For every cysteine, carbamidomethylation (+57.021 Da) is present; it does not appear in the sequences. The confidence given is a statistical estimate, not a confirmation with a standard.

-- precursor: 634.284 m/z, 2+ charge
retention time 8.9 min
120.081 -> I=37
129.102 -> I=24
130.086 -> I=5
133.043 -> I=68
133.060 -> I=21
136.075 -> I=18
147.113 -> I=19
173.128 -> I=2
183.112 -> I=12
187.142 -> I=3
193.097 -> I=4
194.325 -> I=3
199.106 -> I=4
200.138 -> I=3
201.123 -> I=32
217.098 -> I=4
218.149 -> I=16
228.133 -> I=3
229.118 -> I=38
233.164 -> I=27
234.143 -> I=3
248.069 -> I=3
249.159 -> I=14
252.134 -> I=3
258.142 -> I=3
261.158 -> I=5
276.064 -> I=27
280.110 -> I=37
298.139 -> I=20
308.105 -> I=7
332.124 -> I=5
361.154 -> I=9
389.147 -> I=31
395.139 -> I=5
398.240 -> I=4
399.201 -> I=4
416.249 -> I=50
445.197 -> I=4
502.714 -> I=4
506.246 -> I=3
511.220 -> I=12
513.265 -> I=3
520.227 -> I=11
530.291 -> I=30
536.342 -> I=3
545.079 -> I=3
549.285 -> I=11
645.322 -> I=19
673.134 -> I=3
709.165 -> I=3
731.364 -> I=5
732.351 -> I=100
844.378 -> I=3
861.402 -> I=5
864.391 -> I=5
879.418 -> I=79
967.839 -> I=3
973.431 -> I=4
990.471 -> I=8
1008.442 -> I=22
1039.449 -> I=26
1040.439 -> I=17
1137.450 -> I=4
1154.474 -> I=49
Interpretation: IDCFSDNPTAK
Posterior probability: 99%
Modifications: only the fixed ones
Formula: C53H82N14O20S
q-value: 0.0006
Precursor neutral mass: 1266.553 Da
Stretches of unproven order: P8-T9
Fragment annotation:
732.351 y7
879.418 y8
133.043 immonium C(cam)
416.249 y4
1154.474 y10
229.118 b2
280.110 CF-28 internal
120.081 immonium F
201.123 a2
389.147 b3
530.291 y5
276.064 DC internal
1039.449 y9
129.102 y1-18
645.322 y6
147.113 y1
218.149 y2
511.220 y9-18^2
520.227 y9^2
361.154 a3
308.105 CF internal
861.402 y8-18
395.139 CFS internal
130.086 y1-17
199.106 PT internal
398.240 y4-18
1137.450 y10-17
248.069 DC-28 internal
513.265 y5-17
200.138 y2-18

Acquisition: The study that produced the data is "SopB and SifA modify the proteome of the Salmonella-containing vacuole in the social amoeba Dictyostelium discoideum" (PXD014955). The study's record names Dictyostelium discoideum and Salmonella enterica subsp. enterica serovar Typhimurium str. 14028S. Vacuole-enriched fractions run on NuPAGE 4-12% gel, each lane cut into 10 slices, reduced, alkylated, in-gel trypsin digestion, C18 desalting; nano-LC (EASY-nLC 1000, 15 cm C18, 30 min gradient) on Q Exactive Plus, DDA top-10 HCD. Recorded for this sample: fraction: gel slice 1. The protein sample was treated with trypsin for digestion. The technique used to fragment the peptides was HCD.